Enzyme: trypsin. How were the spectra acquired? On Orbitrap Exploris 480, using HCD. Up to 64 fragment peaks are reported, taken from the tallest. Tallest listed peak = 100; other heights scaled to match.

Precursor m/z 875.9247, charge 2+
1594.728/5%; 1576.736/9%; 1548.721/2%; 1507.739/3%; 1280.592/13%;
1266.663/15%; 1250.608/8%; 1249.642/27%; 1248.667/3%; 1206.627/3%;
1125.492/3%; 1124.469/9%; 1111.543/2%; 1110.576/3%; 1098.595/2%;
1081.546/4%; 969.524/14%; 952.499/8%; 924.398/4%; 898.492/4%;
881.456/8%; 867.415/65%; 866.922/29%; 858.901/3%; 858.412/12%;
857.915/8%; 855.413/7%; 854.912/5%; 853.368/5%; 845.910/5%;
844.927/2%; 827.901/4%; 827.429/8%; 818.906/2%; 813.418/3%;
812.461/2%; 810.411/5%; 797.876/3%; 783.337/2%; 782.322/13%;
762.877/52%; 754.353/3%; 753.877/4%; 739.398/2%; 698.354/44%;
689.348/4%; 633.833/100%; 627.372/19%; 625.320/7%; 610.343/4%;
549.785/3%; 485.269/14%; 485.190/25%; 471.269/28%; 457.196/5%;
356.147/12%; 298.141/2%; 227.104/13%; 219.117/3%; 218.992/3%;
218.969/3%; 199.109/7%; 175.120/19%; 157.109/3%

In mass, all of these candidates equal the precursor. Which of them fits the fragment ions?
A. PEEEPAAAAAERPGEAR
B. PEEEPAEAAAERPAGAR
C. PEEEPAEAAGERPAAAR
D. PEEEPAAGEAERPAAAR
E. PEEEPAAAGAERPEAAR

Best fit: B
Looking at matched b and y ions, we get 10 for A, 20 for B, 16 for C, 10 for D and 10 for E.

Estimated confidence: confident
Assigned peaks: [(157.11, "y1-H2O+"), (175.12, "y1+"), (199.11, "a2+"), (227.10, "b2+"), (298.14, "internal EPA"), (356.15, "b3+"), (457.20, "a4+"), (471.27, "y5+"), (485.19, "b4+"), (485.27, "y10++"), (549.79, "y11++"), (610.34, "y6-NH3+"), (625.32, "y13-NH3++"), (627.37, "y6+"), (633.83, "y13++"), (689.35, "y14-H2O++"), (698.35, "y14++"), (739.40, "y7-NH3+"), (753.88, "y15-H2O++"), (754.35, "y15-NH3++"), (762.88, "y15++"), (782.32, "b7+"), (853.37, "b8+"), (866.92, "precursor-H2O++"), (867.42, "precursor-NH3++"), (881.46, "y9-NH3+"), (898.49, "y9+"), (924.40, "b9+"), (952.50, "y10-NH3+"), (969.52, "y10+"), (1081.55, "y11-NH3+"), (1124.47, "b11+"), (1248.67, "y13-H2O+"), (1249.64, "y13-NH3+"), (1266.66, "y13+"), (1280.59, "b12+"), (1507.74, "y15-NH3+"), (1576.74, "b16+")]